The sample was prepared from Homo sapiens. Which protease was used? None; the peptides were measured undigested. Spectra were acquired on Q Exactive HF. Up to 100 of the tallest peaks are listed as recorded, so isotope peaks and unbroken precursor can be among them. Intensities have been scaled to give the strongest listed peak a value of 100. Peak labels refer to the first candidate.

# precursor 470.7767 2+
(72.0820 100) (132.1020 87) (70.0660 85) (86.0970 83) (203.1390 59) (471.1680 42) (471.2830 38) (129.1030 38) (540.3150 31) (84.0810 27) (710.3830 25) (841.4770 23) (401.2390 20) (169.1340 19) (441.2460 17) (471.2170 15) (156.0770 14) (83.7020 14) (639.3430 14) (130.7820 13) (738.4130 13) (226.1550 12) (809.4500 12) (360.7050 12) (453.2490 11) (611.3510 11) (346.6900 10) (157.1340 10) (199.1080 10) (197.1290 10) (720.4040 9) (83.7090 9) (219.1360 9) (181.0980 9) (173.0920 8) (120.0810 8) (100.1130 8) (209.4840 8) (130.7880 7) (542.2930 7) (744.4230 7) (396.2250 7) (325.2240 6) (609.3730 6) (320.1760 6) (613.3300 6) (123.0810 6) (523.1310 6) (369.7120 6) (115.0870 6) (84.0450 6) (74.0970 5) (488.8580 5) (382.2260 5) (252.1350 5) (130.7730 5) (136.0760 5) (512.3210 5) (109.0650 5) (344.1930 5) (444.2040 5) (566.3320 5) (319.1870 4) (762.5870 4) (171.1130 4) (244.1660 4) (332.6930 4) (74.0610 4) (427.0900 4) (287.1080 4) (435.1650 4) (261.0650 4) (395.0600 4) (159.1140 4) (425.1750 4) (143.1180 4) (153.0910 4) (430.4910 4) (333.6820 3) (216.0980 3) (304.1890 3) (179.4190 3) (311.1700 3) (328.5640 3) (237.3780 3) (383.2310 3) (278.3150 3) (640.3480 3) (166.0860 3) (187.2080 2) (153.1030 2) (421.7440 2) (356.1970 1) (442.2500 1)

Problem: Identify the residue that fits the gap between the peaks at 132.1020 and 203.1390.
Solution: The spacing of 71.0370 matches alanine (A), whose residue mass is 71.0371.

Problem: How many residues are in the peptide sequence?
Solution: Its length is 10 residues.

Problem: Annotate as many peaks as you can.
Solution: y1 132.1020; y2 203.1390; y3 304.1890; y4 401.2390; y8 744.4230; y9 841.4770; b2 197.1290; b3 325.2240; b6 540.3150; b7++ 319.1870; b8 738.4130; b8++ 369.7120; b9 809.4500; y4-H2O 383.2310; b8-H2O 720.4040; b8-H2O++ 360.7050; b9-H2O++ 396.2250; a2 169.1340; a6 512.3210; internal PT-CO 171.1130; internal TA 173.0920; internal PT-H2O 181.0980; internal PT 199.1080; internal SGA 216.0980; internal PK 226.1550; internal KSGA 344.1930; internal PKSGA 441.2460; imm. P 70.0660; imm. V 72.0820; imm. T 74.0610; imm. K-NH3 84.0810; imm. L/I 86.0970; internal PKSGA isotope 442.2500

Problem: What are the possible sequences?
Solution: VPKSGAPTAL [0.99]

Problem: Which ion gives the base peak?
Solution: The ion imm. V accounts for m/z 72.0820: the immonium ion of valine.

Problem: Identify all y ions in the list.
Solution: y1, y2, y3, y4, y8 and y9.

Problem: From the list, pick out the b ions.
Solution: b2, b3, b6, b7, b8 and b9.